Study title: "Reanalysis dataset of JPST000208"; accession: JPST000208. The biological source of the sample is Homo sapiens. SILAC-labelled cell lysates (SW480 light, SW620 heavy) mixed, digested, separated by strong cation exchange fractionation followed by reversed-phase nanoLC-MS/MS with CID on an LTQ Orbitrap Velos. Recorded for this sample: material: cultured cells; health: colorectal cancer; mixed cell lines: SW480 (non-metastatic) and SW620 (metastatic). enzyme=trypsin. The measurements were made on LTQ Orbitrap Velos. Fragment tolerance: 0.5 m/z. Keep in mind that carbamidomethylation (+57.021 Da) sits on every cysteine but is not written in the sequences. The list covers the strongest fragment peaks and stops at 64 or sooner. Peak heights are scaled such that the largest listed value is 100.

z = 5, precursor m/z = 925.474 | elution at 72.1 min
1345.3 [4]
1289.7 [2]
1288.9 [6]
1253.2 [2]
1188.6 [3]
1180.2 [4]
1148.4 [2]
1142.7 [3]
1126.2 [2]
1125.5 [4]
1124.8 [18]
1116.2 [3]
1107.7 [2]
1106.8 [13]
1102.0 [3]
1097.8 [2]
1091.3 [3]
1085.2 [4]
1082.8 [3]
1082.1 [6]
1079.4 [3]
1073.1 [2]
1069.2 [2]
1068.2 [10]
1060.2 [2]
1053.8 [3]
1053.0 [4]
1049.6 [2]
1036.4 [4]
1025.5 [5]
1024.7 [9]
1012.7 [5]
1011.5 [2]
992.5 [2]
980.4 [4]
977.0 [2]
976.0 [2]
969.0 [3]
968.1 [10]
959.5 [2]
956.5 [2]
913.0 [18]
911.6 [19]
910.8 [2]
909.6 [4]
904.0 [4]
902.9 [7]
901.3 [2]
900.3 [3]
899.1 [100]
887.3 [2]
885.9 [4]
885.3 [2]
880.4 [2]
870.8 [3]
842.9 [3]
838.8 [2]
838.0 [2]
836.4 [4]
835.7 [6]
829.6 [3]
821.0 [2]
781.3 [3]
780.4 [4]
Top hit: SIVDYKPNLDLLEQQHQLIQEALIFDNKHTNYTM(ox)EHIR, probability 0.90
Mods: oxidation on M34
Molecular formula: C205H320N56O64S
Monoisotopic mass: 4622.3228 Da
Bonds covered: 5 of 37
Protein match: Alpha-actinin-4 (ACTN4, O43707)
Location: 696-733
Measured neutral mass: 4622.334 Da
Stretches of unproven order: S1-L18, I19-A22, F25-T30, N31-R38
Matched peaks: y14 2+ at 911.6, b19 2+ or y18 2+ at 1124.8, b18 2+ at 1068.2, y15 2+ at 968.1, y16 2+ at 1024.7, y8 at 1079.4